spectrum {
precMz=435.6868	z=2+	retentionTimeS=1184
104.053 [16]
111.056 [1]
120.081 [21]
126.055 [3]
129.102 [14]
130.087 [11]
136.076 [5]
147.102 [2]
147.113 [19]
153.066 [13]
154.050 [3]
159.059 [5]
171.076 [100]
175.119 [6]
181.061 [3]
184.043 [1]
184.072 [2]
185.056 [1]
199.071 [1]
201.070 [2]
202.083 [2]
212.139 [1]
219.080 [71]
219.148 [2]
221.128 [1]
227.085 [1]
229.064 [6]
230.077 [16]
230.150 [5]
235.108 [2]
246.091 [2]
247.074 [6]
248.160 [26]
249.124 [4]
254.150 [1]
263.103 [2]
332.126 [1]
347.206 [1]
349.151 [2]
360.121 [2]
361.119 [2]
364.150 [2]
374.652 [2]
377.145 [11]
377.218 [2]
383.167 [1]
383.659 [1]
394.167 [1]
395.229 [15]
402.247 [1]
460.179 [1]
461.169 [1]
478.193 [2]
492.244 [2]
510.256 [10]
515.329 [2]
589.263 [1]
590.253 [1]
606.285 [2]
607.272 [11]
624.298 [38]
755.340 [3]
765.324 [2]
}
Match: DMNDFTK
Est. probability: 99%
Modified residues: none
Formula: C36H55N9O14S
Neutral mass: 869.359 Da
Residues the ladder does not order: none
Interpreted peaks: 219.080 = a2, 624.298 = y5, 248.160 = y2, 120.081 = Imm-F, 147.113 = y1, 230.077 = ND internal, 104.053 = Imm-M, 395.229 = y3, 129.102 = y1-18, 130.087 = y1-17, 607.272 = y5-17, 377.145 = NDF internal, 510.256 = y4, 247.074 = b2, 229.064 = b2-18, 230.150 = y2-18, 249.124 = FT internal, 755.340 = y6, 478.193 = NDFT internal, 235.108 = DF-28 internal, 364.150 = DFT internal, 263.103 = DF internal, 361.119 = b3, 377.218 = y3-18, 202.083 = ND-28 internal, 606.285 = y5-18, 492.244 = y4-18, 246.091 = MN internal, 221.128 = FT-28 internal

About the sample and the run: The peptides result from digestion with trypsin. MS/MS on Q Exactive HF, fragmentation by HCD.